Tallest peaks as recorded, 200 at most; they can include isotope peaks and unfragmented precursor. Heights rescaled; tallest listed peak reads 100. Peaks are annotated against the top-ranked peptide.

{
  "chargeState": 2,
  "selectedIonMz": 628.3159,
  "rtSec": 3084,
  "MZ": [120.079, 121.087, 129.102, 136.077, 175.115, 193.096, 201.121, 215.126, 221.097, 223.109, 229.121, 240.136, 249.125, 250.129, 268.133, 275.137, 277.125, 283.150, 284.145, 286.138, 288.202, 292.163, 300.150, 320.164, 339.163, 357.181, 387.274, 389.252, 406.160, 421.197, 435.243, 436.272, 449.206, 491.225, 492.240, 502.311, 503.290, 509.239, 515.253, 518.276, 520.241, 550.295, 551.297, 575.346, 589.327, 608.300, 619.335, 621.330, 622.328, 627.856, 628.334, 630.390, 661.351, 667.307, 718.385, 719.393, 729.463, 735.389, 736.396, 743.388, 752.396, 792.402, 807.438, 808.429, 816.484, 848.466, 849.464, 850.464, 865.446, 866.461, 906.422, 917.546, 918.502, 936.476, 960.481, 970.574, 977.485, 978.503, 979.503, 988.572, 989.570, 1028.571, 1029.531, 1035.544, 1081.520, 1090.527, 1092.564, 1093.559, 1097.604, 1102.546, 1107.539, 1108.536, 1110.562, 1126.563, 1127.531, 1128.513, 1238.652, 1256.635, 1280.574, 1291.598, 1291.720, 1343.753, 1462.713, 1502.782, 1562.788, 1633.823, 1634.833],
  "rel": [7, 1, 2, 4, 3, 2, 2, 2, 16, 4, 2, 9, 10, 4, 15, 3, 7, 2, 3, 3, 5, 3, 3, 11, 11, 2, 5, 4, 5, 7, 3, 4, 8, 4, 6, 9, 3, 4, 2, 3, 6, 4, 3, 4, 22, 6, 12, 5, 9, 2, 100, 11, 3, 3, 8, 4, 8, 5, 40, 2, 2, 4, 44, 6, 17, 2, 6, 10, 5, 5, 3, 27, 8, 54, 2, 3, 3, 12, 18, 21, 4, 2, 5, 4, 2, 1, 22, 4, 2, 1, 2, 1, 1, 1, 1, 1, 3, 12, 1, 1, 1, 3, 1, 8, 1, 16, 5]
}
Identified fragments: 288.202 is y2 | 387.274 is y3 | 589.327 is y5 | 736.396 is y6 | 807.438 is y7 | 936.476 is y8 | 1035.544 is y9 | 518.276 is y9++ | 1092.564 is y10 | 320.164 is b3 | 449.206 is b4 | 520.241 is b5 | 667.307 is b6 | 1081.520 is b10 | 718.385 is y6-H2O | 193.096 is a2 | 292.163 is a3 | 286.138 is int. GVE | 120.079 is imm(F) | 136.077 is imm(Y) | 719.393 is y6-H2O isotope | 1093.559 is y10 isotope
Best match: YGVEAFSDVLR, probability 0.99
Precursor error: -5.7 ppm
Share of listed intensity explained: 32%
Bond coverage: 9 of 10
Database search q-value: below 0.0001

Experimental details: Proteolytic enzyme: trypsin.